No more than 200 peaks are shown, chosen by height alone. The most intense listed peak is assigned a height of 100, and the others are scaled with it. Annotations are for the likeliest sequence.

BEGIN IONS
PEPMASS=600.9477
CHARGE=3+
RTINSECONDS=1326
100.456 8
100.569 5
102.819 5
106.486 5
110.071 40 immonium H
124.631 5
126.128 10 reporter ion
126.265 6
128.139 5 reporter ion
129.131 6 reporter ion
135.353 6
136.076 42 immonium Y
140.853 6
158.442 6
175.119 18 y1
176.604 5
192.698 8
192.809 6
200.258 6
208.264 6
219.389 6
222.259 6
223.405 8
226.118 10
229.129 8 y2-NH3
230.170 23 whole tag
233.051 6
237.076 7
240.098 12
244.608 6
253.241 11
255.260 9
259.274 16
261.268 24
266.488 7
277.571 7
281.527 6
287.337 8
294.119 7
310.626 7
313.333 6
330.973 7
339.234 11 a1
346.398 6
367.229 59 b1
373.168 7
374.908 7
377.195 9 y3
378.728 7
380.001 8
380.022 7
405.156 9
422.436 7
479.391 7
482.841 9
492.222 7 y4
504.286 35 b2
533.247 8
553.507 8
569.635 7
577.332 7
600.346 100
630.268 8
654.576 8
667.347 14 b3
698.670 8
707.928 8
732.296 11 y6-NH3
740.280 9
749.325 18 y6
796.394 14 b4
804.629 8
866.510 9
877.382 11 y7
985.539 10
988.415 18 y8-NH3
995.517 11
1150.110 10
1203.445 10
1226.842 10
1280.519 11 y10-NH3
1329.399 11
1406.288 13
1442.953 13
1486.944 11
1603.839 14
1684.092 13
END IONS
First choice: (tmt)-HHYEQQQEDMAR [firm, 99%]
Mods: a TMT 6/10/11-plex tag on the N-terminus
Theoretical neutral mass: 1799.8212 Da
Mass error: +0.0 ppm
Matched intensity: 37%
Backbone bonds with an ion: 9 of 11
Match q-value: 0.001
Protein match: Chromodomain-helicase-DNA-binding protein 4 (MGAL_10B093480, A0A8B6G4I7)
Stretches of unproven order: Q7-E8, M10-A11

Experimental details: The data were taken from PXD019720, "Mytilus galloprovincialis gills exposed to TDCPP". Organism(s): Mytilus galloprovincialis. Protein digestion was performed with trypsin. Measured on LTQ Orbitrap Elite.